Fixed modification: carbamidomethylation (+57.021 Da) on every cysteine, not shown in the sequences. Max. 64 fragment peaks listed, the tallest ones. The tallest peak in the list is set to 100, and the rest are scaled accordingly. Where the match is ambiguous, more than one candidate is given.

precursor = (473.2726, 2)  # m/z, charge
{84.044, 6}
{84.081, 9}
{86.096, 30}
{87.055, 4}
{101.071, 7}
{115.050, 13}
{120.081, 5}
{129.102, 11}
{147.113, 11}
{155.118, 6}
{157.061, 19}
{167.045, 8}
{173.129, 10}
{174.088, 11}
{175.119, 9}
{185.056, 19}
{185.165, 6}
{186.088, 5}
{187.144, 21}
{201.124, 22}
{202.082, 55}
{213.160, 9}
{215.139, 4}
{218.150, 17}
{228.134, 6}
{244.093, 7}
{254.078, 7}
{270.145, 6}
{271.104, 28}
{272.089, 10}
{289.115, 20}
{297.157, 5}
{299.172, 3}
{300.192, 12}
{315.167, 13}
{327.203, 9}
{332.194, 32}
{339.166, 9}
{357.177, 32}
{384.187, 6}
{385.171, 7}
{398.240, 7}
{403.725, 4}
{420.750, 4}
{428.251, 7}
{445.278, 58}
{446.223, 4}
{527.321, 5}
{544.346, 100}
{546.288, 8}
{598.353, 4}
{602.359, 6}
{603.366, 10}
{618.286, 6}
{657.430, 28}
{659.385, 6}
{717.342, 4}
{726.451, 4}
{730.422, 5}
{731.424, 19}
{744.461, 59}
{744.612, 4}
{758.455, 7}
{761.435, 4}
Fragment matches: imm K-NH3 (84.081) | imm L/I (86.096) | imm N (87.055) | y1-H2O (129.102) | y1 (147.113) | a2 (174.088) | b2-NH3 (185.056) | internal-LV-CO (185.165) | internal-NA (186.088) | y2-NH3 (201.124) | b2 (202.082) | internal-LV (213.160) | y2 (218.150) | internal-LN (228.134) | b3-H2O (271.104) | b3-NH3 (272.089) | b3 (289.115) | internal-LNA (299.172) | internal-SLV (300.192) | y3-NH3 (315.167) | internal-VLN (327.203) | y3 (332.194) | b4-H2O (384.187) | b4-NH3 (385.171) | internal-VLNA (398.240) | y8-H2O 2+ (420.750) | y4-NH3 (428.251) | y4 (445.278) | y5-NH3 (527.321) | y5 (544.346) | y6 (657.430) | y7-H2O (726.451) | y7 (744.461)
Best candidate: SNSLVLNAK - 99%
Formula: C40H72N12O14
Calculated mass: 944.5291 Da
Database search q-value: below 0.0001
Protein's organism: Toxoplasma gondii
Neutral mass: 944.531 Da
Stretches of unproven order: S1-N2

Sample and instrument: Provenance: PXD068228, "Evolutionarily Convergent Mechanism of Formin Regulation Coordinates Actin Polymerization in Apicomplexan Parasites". Organism of origin: Toxoplasma gondii ME49. Recorded for this sample: strain: ME49; extract: in-gel tryptic digest. Digestion was done with trypsin. Spectra were acquired on Orbitrap Eclipse.